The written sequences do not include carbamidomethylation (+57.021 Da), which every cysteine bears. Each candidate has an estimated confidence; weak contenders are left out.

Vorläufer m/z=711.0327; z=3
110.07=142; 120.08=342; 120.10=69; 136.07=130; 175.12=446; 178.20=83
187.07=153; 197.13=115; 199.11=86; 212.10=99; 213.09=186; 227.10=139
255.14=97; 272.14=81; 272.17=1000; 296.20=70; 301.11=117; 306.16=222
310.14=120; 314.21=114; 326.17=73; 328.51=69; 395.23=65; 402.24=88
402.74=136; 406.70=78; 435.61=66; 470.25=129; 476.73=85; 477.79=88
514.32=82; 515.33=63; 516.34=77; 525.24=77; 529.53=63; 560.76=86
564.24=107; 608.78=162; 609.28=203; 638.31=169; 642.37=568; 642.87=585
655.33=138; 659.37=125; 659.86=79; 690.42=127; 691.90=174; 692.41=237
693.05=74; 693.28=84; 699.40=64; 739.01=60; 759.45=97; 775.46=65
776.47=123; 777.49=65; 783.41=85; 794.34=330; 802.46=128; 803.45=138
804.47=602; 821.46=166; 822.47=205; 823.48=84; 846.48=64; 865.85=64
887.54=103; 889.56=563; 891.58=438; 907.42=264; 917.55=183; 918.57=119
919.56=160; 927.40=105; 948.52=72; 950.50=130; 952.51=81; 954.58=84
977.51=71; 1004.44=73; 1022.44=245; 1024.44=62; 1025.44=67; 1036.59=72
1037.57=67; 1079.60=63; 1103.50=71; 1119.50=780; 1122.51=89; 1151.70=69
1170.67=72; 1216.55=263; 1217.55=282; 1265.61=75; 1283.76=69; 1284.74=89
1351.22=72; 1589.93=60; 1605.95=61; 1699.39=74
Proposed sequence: [Dimethyl]-SRLFVGNLPPDITEEEMR
Estimated probability: 0.90
Alternative assignments: none found
Modified residues: dimethylation on the N-terminus
Elemental formula: C93H151N25O30S
Precursor mass error: -0.8 ppm
Intensity explained: 34%
Cleavages seen: 11 of 17
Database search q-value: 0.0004
Protein: Non-POU domain-containing octamer-binding protein (Nono, Q99K48)
Protein positions: 76-93
Neutral mass: 2130.076 Da
Order not shown by the fragments: S1-R2, L3-N7
Fragment matches:
272.17  b2
1119.50  y9
175.12  y1
120.08  F immonium
794.34  y6
1217.55  y10 iso1
907.42  y7
1216.55  y10
1022.44  y8
306.16  y2
609.28  y10++ iso1
608.78  y10++
802.46  b7
310.14  internal PPD
564.24  y4
255.14  b2-NH3
693.28  y5
514.32  b4-H2O
1004.44  y8-H2O

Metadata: Species of origin: Mus musculus. The protease used was trypsin. Fragmentation: HCD; instrument: LTQ Orbitrap.